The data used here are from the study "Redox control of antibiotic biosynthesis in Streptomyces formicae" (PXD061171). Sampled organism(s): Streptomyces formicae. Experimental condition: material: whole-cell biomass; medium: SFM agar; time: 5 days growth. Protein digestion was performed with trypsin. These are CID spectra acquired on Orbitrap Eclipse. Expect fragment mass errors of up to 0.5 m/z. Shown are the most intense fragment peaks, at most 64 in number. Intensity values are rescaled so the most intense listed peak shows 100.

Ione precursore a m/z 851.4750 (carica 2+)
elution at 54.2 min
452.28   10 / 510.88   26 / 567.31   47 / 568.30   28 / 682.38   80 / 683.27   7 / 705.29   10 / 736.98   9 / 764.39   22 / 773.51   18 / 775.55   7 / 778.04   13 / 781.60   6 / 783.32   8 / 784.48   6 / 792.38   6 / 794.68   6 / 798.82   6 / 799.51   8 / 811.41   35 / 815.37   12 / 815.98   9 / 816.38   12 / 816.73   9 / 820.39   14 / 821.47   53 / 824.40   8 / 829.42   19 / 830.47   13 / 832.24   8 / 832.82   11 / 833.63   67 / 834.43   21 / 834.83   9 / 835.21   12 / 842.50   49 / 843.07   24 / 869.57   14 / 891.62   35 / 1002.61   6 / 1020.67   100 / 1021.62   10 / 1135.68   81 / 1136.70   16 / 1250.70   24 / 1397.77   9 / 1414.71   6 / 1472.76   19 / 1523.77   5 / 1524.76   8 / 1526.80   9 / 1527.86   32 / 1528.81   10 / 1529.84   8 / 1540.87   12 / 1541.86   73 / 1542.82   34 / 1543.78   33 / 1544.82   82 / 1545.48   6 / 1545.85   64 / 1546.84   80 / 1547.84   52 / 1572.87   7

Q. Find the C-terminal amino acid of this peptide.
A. R, arginine.

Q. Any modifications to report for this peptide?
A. Yep: a TMTpro tag on the N-terminus and a TMTpro tag on K7.

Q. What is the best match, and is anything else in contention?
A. [+304.2071]-FDDEGNK[+304.2071]IR (99%)

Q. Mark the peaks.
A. 452.28 b1, 510.88 y6(2+), 567.31 b2, 682.38 b3, 683.27 b3 M+1, 811.41 b4, 842.50 precursor-H2O(2+), 891.62 y5, 1002.61 y6-H2O, 1020.67 y6, 1021.62 y6 M+1, 1135.68 y7, 1136.70 y7 M+1, 1250.70 y8, 1397.77 b7-NH3, 1414.71 b7, 1527.86 b8, 1528.81 b8 M+1

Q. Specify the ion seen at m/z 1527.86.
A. m/z 1527.86 is assigned as b8, that is, the first 8 residues (FDDEGNKI), charge 1+.

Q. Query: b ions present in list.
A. b1, b2, b3, b4, b7 and b8.

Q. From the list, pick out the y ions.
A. y5, y6, y7 and y8.